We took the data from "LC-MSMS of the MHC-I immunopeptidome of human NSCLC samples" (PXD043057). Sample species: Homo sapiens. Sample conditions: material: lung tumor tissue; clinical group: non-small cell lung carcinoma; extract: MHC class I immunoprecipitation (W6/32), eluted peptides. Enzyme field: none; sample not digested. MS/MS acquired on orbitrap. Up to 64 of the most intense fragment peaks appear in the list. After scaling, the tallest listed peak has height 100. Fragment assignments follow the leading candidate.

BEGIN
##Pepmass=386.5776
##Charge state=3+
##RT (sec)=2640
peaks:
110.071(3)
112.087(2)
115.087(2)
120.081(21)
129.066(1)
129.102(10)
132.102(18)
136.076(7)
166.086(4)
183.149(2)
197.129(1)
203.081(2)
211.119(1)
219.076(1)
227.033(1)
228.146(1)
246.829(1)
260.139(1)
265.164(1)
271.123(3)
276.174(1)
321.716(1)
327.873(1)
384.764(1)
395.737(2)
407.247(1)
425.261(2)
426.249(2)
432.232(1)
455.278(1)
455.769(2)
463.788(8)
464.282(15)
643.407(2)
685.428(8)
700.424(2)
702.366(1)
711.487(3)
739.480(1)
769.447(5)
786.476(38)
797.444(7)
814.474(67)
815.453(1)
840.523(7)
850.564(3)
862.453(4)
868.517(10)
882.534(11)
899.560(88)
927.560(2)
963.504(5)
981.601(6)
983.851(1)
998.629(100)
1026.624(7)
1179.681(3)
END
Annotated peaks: 112.087 = immonium R-NH3; 132.102 = y1; 271.123 = b2-NH3; 455.769 = b7-NH3^2; 464.282 = b7^2; 685.428 = b5; 786.476 = a6; 797.444 = b6-NH3; 814.474 = b6; 899.560 = a7; 927.560 = b7; 998.629 = a8; 1026.624 = b8
Candidate: MRKIREIVL
Assignment confidence: 0.99
Calculated monoisotopic mass: 1156.7114 Da
Bonds covered: 4 of 8
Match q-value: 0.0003
Protein: CCR4-NOT transcription complex subunit 8 (CNOT8, Q9UFF9)
Position in protein: 24-32
Species: Homo sapiens